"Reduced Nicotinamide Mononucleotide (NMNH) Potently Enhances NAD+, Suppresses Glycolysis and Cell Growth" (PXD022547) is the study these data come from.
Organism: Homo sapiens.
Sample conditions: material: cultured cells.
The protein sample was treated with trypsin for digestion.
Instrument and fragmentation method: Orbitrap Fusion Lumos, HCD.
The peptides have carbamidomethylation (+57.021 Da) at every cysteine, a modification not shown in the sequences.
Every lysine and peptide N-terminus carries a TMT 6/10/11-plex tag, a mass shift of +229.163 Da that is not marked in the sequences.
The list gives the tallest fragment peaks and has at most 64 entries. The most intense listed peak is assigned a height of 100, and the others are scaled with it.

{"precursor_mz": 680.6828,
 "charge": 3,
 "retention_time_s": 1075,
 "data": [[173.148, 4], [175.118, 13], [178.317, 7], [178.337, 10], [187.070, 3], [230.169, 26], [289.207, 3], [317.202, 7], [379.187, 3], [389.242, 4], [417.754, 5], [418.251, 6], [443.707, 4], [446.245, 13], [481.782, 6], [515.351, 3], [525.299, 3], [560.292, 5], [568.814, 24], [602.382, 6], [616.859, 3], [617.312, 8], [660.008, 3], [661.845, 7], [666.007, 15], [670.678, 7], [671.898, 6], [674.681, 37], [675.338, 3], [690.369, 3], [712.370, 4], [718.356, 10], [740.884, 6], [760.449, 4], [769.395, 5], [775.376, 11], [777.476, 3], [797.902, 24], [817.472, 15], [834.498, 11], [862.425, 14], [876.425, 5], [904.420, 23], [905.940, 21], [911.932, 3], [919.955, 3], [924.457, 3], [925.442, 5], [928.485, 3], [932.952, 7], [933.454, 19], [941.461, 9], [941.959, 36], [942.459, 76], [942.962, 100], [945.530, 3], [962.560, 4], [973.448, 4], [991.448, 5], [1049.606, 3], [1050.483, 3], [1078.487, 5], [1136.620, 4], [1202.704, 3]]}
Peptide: SEGGGTGESSQGGTSKR 99%
PTMs: only the fixed ones | Formula: C75[13C]8H140N24[15N]2O33 | Explained intensity: 52% | Cleavages seen: 13 of 16 | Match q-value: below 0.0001 | Protein match: Speckle targeted PIP5K1A-regulated poly(A) polymerase (TUT1, Q9H6E5) | Residues: 644-660 | Residues the ladder does not order: G13-K16
Peak assignments: 175.118 y1; 777.476 y5; 389.242 y5++; 834.498 y6; 417.754 y6++; 962.560 y7; 481.782 y7++; 525.299 y8++; 1136.620 y9; 568.814 y9++; 661.845 y11++; 712.370 y12++; 740.884 y13++; 769.395 y14++; 797.902 y15++; 862.425 y16++; 317.202 b1; 446.245 b2; 560.292 b4; 617.312 b5; 718.356 b6; 775.376 b7; 904.420 b8; 991.448 b9; 1078.487 b10; 933.454 b16++; 515.351 y2-NH3; 602.382 y3-NH3; 760.449 y5-NH3; 817.472 y6-NH3; 945.530 y7-NH3; 973.448 b9-H2O; 924.457 b16-H2O++; 289.207 a1; 418.251 a2; 876.425 a8; 1050.483 a10; 674.681 parent-H2O+++; 187.070 internal-EG; 230.169 intact tag